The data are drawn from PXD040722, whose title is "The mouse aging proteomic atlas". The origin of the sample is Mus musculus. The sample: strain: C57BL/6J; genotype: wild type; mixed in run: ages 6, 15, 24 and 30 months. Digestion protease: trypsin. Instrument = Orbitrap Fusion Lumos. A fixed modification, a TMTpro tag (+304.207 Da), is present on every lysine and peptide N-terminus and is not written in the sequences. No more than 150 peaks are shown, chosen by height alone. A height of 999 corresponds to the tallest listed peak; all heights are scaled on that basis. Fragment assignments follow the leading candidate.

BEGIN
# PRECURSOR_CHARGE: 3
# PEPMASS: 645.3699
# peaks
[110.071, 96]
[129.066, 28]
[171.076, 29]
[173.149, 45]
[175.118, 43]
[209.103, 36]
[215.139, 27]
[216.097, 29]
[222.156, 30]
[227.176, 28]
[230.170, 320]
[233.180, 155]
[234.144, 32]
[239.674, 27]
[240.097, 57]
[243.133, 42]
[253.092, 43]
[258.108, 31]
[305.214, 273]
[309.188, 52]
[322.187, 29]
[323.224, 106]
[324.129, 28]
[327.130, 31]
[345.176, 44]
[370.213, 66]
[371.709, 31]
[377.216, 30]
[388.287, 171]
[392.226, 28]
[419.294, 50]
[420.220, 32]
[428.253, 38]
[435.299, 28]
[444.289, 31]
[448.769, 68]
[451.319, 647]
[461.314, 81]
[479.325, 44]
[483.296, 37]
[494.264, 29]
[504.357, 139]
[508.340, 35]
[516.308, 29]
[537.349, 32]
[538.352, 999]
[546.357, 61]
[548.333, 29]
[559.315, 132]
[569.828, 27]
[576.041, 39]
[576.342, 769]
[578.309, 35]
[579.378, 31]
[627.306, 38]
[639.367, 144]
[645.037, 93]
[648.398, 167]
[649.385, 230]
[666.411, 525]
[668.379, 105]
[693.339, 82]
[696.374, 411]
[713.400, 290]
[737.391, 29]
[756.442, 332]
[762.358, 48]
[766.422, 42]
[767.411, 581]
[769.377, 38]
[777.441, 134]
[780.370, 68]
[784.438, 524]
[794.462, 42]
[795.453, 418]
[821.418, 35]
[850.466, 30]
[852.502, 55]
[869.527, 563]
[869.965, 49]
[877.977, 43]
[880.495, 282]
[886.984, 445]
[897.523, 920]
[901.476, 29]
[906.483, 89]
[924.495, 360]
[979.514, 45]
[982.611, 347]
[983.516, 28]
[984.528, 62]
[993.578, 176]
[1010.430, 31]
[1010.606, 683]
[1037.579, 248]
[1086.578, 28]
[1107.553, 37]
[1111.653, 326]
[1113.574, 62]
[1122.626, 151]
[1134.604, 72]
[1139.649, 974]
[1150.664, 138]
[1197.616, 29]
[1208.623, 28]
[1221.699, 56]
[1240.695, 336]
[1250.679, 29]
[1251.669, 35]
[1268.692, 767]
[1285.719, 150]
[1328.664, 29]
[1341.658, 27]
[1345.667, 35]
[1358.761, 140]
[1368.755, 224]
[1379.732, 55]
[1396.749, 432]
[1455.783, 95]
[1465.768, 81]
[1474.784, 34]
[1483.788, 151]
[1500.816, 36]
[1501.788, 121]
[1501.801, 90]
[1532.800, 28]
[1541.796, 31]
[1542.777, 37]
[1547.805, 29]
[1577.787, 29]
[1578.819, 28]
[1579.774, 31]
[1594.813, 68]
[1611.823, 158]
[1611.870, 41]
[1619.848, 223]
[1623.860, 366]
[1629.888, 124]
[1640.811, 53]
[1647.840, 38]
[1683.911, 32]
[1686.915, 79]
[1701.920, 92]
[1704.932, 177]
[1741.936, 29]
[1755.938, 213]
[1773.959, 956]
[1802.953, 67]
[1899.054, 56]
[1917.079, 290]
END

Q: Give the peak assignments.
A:
y1	451.319
y2	538.352
y3	666.411
y4	795.453
y5	924.495
y6	1037.579
y7	1150.664
y8	1221.699
y9	1358.761
y10 2+	737.391
b1	461.314
b2	576.342
b3	713.400
b4	784.438
b5	897.523
b6	1010.606
b7	1139.649
b8	1268.692
b9	1396.749
b10	1483.788
y3-H2O	648.398
y3-NH3	649.385
y4-H2O	777.441
y5-H2O	906.483
y10-H2O	1455.783
b2-NH3	559.315
b3-NH3	696.374
b4-H2O	766.422
b4-NH3	767.411
b5-NH3	880.495
b6-NH3	993.578
b7-NH3	1122.626
b8-H2O	1250.679
b8-NH3	1251.669
b9-NH3	1379.732
b10-H2O	1465.768
a4	756.442
a5	869.527
a6	982.611
a7	1111.653
a8	1240.695
a9	1368.755
prec-H2O 3+	639.367
int HA	209.103
int LE-CO	215.139
int QS	216.097
int LL	227.176
int EQ-H2O	240.097
int LE	243.133
int DH	253.092
int EQ	258.108
int HAL	322.187
int DHA	324.129
immonium H	110.071
cleaved tag	305.214

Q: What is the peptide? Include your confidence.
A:
1. RDHALLEEQSK (0.99)

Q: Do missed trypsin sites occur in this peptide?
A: The sequence shows 1: after R1.

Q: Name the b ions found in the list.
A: b1, b2, b3, b4, b5, b6, b7, b8, b9 and b10.

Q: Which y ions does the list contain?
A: y1, y2, y3, y4, y5, y6, y7, y8, y9 and y10.